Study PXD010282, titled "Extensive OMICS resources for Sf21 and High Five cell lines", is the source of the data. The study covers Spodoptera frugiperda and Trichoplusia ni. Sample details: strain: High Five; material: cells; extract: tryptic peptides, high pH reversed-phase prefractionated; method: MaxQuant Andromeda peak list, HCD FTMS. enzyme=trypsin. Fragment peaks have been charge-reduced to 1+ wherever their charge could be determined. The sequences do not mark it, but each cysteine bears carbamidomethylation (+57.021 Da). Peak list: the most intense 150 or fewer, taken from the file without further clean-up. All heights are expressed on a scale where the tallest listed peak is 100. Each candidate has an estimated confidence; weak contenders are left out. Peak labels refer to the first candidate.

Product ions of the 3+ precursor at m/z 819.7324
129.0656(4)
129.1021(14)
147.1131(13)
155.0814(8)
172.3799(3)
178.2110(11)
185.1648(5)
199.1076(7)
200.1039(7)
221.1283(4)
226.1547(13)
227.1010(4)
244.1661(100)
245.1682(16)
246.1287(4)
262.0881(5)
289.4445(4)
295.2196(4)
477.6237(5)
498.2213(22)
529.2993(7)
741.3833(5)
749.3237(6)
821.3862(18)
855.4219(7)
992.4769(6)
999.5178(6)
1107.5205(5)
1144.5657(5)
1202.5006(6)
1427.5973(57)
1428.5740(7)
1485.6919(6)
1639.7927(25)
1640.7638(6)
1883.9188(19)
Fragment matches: 147.1131 y1 +K, 244.1661 y2 +P, 529.2993 y5 +GID, 741.3833 y7 +PD, 855.4219 y8 +N, 992.4769 y9 +H, 1485.6919 y14, 1883.9188 y18, 129.0656 b2 +AG, 200.1039 b3 +A, 1107.5205 b22^2, 129.1021 y1-H2O, 226.1547 y2-H2O, 262.0881 internal-TC, 498.2213 internal-PDGID, 245.1682 y2 M+1
Call: AGATCIGVIEHDGAIHNPDGIDPK
Conf.: 0.90
Competing matches: none
Monoisotopic mass: 2456.1754 Da | Precursor mass error: -0.0 ppm | Matched intensity: 56% | Backbone bonds with an ion: 10 of 23 | Taxon: Trichoplusia ni | Residues whose order the peaks leave open: A1-G2, T4-I6, G7-E10, H11-I15, P18-D19, G20-D22